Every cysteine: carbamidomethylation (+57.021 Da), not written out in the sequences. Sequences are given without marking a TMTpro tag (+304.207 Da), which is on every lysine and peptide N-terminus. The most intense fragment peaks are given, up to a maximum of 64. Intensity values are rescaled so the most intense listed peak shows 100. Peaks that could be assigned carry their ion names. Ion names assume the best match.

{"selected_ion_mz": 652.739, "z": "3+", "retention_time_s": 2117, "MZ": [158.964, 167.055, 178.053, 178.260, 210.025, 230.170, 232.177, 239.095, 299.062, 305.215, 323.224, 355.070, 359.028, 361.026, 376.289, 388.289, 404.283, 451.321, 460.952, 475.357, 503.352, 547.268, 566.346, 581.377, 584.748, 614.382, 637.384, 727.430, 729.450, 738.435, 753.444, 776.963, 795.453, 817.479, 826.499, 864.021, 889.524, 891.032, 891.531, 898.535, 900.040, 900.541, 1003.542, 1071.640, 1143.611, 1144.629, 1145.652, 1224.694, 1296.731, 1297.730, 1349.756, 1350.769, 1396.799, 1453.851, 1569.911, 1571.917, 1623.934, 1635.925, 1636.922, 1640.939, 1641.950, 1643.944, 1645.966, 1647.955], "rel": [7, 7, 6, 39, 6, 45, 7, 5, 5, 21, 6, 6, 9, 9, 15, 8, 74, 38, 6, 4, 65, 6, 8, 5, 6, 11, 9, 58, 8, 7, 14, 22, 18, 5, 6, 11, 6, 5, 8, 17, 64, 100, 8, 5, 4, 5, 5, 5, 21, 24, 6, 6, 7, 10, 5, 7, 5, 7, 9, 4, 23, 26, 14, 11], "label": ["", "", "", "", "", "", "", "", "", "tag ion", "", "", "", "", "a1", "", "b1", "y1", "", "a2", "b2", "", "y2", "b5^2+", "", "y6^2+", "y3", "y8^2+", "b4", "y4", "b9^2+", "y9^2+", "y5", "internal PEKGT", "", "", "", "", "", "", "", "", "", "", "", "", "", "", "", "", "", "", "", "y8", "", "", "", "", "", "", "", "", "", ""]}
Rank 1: VVPEKGTADK
Confidence: very high
Intensity explained: 39%
Cleavages seen: 8 of 9
Species: Mus musculus
Neutral mass: 1955.195 Da
Order taken from the database: P3-E4

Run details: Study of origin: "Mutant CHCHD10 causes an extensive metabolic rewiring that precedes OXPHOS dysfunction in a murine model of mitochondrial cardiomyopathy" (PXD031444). The biological source of the sample is Mus musculus. Sample conditions: material: heart. The sample was digested using trypsin. Acquired on Orbitrap Fusion Lumos with HCD.